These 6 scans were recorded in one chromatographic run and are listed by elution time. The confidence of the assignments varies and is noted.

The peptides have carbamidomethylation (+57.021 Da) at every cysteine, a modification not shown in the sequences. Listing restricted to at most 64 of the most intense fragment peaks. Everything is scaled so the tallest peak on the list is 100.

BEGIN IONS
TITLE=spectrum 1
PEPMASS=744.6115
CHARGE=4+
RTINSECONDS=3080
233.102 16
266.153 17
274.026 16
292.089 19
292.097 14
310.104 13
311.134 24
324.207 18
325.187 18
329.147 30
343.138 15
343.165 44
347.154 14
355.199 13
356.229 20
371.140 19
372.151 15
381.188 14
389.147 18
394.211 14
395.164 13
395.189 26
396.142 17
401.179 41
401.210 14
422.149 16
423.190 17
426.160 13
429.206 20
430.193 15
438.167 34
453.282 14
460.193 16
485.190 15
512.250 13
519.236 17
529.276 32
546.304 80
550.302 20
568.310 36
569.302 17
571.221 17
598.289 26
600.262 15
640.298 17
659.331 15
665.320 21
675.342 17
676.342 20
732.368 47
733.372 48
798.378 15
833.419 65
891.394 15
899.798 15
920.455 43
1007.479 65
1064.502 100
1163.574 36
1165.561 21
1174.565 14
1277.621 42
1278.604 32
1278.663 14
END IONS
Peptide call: NVESIAEQMENPDLKNVGSSTGEKNER (prob. 0.90)
Residues whose order the peaks leave open: N1-E3, I5-K15, K24-R27
Peak identities: 1064.50 [y10], 546.30 [y4], 833.42 [y7], 1007.48 [y9], 732.37 [y6], 343.17 [b3], 920.46 [y8], 1277.62 [y12], 401.18 [y3-NH3], 568.31 [internal PDLKN], 1163.57 [y11], 529.28 [y4-NH3], 329.15 [internal AEQ], 675.34 [y5], 460.19 [internal AEQM], 430.19 [b4]

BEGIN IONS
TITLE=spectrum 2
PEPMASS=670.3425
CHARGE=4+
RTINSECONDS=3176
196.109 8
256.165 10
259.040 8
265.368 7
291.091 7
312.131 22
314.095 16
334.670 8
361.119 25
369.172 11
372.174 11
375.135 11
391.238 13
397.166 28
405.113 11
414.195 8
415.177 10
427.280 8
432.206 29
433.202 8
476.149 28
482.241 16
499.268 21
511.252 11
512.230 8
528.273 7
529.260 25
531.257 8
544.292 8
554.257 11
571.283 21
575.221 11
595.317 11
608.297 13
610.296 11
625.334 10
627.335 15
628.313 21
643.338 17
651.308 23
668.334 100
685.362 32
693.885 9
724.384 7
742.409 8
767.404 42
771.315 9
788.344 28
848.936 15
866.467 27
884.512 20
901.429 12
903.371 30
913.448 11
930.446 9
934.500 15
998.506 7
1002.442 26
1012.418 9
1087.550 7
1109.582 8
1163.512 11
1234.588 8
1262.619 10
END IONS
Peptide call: YKVDCEAVRGDIFNQVVPRCPR (prob. 0.60)
Peak identities: 668.33 [y5-NH3], 767.40 [y6-NH3], 685.36 [y5], 432.21 [y3], 866.47 [y7-NH3], 361.12 [internal CEA], 571.28 [y4-NH3], 628.31 [y10-NH3++], 848.94 [y14-NH3++], 391.24 [b3], 375.14 [internal VDC], 415.18 [y3-NH3], 334.67 [y5-NH3++], 414.20 [y3-H2O], 998.51 [y17-NH3++]

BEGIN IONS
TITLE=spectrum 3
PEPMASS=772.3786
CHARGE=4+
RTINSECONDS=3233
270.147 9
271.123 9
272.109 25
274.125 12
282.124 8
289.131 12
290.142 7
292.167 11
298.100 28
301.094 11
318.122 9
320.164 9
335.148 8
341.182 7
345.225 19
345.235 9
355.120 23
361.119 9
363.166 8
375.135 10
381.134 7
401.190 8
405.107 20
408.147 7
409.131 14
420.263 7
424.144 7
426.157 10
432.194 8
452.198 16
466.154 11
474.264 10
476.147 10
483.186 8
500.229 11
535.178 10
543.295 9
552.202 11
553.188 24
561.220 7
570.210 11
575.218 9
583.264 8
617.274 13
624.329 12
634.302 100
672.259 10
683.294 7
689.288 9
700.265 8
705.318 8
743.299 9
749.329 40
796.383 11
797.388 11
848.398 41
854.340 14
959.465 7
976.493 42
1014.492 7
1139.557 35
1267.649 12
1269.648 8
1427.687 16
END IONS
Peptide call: IIQCHGSFATASCLICKYKVDCEAVR (prob. 0.90)
Residues whose order the peaks leave open: I1-S7, F8-A9, T10-I15, C22-E23, A24-R26
Peak identities: 634.30 [y5], 976.49 [y8], 848.40 [y7], 749.33 [y6], 1139.56 [y9], 355.12 [internal CHG], 405.11 [internal DCE], 345.23 [y3], 1427.69 [y11], 452.20 [internal CKY], 617.27 [y5-NH3], 1267.65 [y10], 796.38 [b7], 426.16 [internal QCH], 375.14 [internal VDC], 476.15 [internal DCEA], 320.16 [internal FAT], 361.12 [internal CEA], 282.12 [internal HGS], 432.19 [internal ASCL], 363.17 [internal GSFA], 1014.49 [b9], 420.26 [internal KYK], 959.47 [y8-NH3]

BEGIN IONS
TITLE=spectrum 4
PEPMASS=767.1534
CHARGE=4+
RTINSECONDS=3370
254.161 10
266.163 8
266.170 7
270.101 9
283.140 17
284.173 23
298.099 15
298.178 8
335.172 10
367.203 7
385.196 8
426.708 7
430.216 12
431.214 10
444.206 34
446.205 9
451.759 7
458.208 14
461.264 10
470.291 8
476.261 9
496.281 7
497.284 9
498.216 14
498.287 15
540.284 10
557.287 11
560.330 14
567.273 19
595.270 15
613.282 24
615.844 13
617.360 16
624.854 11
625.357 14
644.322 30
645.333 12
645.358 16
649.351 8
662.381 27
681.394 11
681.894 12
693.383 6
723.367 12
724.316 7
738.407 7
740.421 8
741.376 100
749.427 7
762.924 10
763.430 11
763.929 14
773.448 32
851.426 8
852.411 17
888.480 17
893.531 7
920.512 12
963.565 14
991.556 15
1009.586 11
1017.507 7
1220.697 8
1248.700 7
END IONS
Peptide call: KDPRPFFKFAKEIYPGQFQPSLCHK (prob. 0.90)
Residues whose order the peaks leave open: K1-R4, P5-F7, K8-K11, E12-Q19, H24-K25
Peak identities: 741.38 [y6], 444.21 [y3], 773.45 [internal PRPFFK], 644.32 [y5], 284.17 [y2], 852.41 [y14++], 888.48 [b7], 283.14 [internal PGQ], 645.36 [internal PRPFF], 498.29 [internal PRPF], 595.27 [internal PSLCH], 458.21 [internal PSLC], 498.22 [internal SLCH], 723.37 [y6-H2O], 681.89 [b11++], 557.29 [y4], 497.28 [b4], 446.21 [internal YPGQ], 266.16 [y2-H2O], 298.18 [internal PSL], 851.43 [y7-H2O], 426.71 [y7-NH3++], 738.41 [internal PFFKFA]

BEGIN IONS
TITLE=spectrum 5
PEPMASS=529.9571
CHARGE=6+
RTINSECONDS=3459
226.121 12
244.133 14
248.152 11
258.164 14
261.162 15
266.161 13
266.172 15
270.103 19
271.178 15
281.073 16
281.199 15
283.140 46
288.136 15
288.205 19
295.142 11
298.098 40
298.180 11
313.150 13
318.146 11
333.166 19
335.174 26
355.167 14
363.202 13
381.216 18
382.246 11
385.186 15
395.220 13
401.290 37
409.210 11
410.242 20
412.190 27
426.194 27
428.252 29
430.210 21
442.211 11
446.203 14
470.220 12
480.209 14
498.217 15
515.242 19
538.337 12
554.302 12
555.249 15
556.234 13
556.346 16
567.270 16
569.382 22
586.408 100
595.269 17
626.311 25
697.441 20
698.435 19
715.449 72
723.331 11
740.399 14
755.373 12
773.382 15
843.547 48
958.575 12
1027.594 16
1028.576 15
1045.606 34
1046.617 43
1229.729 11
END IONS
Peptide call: EIYPGQFQPSLCHKFIALSDKEGKLLR (prob. 0.90)
Residues whose order the peaks leave open: E1-I16, A17-L18, G23-K24, L26-R27
Peak identities: 586.41 [y5], 715.45 [y6], 843.55 [y7], 283.14 [internal PGQ], 1046.62 [y9 13C], 401.29 [y3], 1045.61 [y9], 428.25 [internal EGKL], 426.19 [internal CHK], 569.38 [y5-NH3], 430.21 [internal PGQF], 697.44 [y6-H2O], 288.21 [y2], 595.27 [internal PSLCH], 1027.59 [y9-H2O], 271.18 [y2-NH3], 1028.58 [y9-NH3], 498.22 [internal SLCH], 446.20 [internal YPGQ], 313.15 [internal QPS], 958.58 [y8], 318.15 [internal YPG], 295.14 [internal QPS-H2O], 298.18 [internal PSL], 1229.73 [y11]

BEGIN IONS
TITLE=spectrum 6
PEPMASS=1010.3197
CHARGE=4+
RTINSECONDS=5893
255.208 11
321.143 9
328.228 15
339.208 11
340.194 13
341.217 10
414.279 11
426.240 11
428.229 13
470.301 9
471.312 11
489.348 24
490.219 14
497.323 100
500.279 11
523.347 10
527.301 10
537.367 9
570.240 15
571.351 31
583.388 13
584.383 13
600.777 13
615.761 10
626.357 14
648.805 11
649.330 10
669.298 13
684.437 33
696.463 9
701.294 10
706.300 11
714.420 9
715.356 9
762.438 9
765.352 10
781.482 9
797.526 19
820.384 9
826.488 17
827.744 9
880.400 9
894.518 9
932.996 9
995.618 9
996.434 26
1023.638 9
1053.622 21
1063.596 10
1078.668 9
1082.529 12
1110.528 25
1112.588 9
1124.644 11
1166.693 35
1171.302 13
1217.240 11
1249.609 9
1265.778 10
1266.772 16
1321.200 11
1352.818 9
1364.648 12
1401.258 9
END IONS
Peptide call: TILKDLLPETIPPPELDDMTLWQIVINILSEPPKR (prob. 0.90)
Residues whose order the peaks leave open: T1-L3, K4-D5, P8-E9, P12-I24, N27-I28, L29-S30, P32-R35
Peak identities: 497.32 [y4], 1166.69 [y10], 684.44 [b6], 571.35 [b5], 1053.62 [y9], 797.53 [b7], 826.49 [y7], 328.23 [b3], 626.36 [y5], 1124.64 [b10], 527.30 [y9++], 649.33 [internal PPPELD], 701.29 [internal PELDDM], 1265.78 [y11], 894.52 [y15-H2O++], 1401.26 [y24++], 470.30 [internal ILKD], 1023.64 [b9], 995.62 [a9]

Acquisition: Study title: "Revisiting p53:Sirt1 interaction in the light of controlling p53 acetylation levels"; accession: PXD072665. The sample under study is from Homo sapiens. The sample: material: recombinant Sirt1; treatment: DSBU cross-linking; extract: AspN and trypsin digest. Digestion protease: trypsin.